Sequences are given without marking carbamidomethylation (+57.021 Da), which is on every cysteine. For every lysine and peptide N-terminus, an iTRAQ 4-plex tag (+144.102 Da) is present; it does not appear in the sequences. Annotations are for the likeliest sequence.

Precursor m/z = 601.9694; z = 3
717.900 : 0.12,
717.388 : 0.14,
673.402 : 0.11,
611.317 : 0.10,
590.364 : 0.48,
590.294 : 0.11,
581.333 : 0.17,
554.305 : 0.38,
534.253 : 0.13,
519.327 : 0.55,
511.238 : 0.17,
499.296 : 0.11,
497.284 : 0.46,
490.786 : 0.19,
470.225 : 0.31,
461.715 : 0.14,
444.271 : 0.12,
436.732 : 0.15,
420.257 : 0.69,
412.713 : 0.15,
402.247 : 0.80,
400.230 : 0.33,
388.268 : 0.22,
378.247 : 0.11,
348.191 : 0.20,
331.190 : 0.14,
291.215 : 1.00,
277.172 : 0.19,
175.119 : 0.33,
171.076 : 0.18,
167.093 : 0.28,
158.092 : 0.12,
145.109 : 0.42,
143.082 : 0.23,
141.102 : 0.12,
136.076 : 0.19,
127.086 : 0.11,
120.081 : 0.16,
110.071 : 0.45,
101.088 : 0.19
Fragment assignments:
m/z 291.215: y1
m/z 420.257: y2
m/z 519.327: y3
m/z 590.364: y4
m/z 331.190: b1
m/z 444.271: b2
m/z 581.333: b3
m/z 348.191: b4++
m/z 412.713: b5++
m/z 470.225: b6++
m/z 534.253: b7++
m/z 402.247: y2-H2O
m/z 673.402: y5-CH4SO
m/z 461.715: b6-NH3++
m/z 110.071: Imm-H
m/z 145.109: cleaved tag
Sequence: WLHNEDQM(+15.99)AVEK
Confidence: confident
Other possibilities: nothing close
Theoretical neutral mass: 1802.8865 Da
Mass error: -0.1 ppm
Bond coverage: 11 of 11
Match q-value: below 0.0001
Observed mass: 1802.886 Da
Residues the ladder does not order: none

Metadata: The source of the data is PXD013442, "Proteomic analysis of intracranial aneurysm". The analysed material came from Homo sapiens. The protein sample was treated with trypsin for digestion. Mass spectrometer LTQ Orbitrap, fragmentation HCD.